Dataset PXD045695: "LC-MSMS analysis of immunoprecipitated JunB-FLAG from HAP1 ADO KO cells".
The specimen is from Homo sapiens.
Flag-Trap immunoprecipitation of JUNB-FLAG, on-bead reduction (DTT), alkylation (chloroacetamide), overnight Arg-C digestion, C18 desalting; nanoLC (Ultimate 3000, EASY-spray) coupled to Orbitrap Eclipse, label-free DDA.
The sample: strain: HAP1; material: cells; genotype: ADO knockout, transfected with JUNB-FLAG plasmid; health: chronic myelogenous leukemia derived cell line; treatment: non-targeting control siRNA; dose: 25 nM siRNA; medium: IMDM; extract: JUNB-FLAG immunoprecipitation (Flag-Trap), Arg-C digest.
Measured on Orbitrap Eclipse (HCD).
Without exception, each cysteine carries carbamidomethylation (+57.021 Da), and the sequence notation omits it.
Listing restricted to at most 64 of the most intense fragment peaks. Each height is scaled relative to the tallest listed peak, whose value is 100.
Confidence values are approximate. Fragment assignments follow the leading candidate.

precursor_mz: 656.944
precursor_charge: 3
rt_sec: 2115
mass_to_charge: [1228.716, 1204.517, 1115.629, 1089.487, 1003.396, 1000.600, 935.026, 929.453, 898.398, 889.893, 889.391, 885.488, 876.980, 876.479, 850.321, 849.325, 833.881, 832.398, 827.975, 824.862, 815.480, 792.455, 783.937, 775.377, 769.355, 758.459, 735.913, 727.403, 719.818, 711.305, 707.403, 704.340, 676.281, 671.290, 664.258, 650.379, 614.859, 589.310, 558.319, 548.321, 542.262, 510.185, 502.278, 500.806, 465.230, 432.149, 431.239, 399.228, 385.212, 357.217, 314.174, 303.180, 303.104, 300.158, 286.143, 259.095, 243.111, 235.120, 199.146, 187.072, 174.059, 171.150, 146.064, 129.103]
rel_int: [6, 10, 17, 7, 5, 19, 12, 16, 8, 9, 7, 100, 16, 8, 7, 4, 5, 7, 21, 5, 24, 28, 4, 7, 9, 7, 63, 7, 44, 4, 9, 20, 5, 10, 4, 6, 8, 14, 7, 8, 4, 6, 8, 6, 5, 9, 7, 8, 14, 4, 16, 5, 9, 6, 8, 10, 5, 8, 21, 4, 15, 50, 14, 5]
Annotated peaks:
303.180,y3
431.239,y4
502.278,y5
589.310,y6
704.340,y7
775.377,y8
832.398,y9
929.453,y10
465.230,y10(2+)
1089.487,y11
1204.517,y12
671.290,y13(2+)
719.818,y14(2+)
769.355,y15(2+)
833.881,y16(2+)
898.398,y17(2+)
174.059,b1
303.104,b2
432.149,b3
711.305,y14-17(2+)
824.862,y16-18(2+)
889.391,y17-18(2+)
889.893,y17-17(2+)
146.064,a1
510.185,int PHDC
664.258,int PHDCPG
Best match: [+42.0106]-MEEVPHDCPGADSAQAGR, secure
Modifications: acetylation on the N-terminus; Elemental formula: C78H121N25O31S2; Bonds covered: 15 of 17; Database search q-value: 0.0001; From protein: Cytosolic Fe-S cluster assembly factor NUBP1 (NUBP1, P53384); Position in protein: 1-18; Protein's organism: Homo sapiens; Order not shown by the fragments: A16-R18
Probable co-eluting peptide: VVDALGNAIDGKGPIGSKTR [z=3] - b2 199.146, b3 314.174, b4 385.212, y5 548.321, y7 758.459, y8 815.480, y10 1000.600, y11 1115.629, y12 1228.716